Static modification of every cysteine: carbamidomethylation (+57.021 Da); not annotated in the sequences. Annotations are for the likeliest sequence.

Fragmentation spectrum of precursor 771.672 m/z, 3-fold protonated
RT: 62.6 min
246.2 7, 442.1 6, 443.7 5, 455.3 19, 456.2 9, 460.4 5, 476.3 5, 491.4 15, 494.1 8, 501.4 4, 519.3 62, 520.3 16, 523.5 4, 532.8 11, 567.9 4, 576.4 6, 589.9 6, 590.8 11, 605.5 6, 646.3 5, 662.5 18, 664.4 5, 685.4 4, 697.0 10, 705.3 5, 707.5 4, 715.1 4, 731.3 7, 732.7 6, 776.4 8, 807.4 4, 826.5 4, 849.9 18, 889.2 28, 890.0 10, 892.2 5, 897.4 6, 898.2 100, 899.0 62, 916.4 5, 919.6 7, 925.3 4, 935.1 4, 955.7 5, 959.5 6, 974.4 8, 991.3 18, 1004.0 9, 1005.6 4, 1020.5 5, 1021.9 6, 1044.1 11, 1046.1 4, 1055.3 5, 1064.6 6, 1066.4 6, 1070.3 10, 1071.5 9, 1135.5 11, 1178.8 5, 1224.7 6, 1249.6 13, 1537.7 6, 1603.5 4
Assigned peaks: {"y2": 246.2, "y4": 460.4, "y6": 662.5, "y7": 776.4, "y9": 1064.6, "y9++": 532.8, "y10++": 589.9, "y11++": 646.3, "y12++": 697.0, "y14++": 849.9, "y15++": 898.2, "y16++": 991.3, "b5": 519.3, "b10": 1135.5, "b11": 1249.6, "b12++": 705.3, "b13": 1537.7, "b14++": 826.5, "b19++": 1070.3, "y15-H2O++": 889.2, "y18-H2O++": 1046.1, "b7-H2O": 685.4, "b5 isotope": 520.3}
Candidate peptides:
- GM[Oxidation]GAWPSW[Dioxidation]TLNCQNSDTLAR: 0.80
Measured neutral mass: 2311.994 Da

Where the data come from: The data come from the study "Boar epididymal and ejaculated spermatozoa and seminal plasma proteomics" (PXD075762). Species: Sus scrofa domesticus. Sample details: strain: Pietrain; material: ejaculated spermatozoa; health: mature fertile; fraction: gel band 18; extract: SDS extraction, SDS-PAGE in-gel tryptic digest. The protease used was trypsin. Instrument: LTQ Orbitrap Velos, CID. MS2 resolution: low (0.5 m/z tolerance).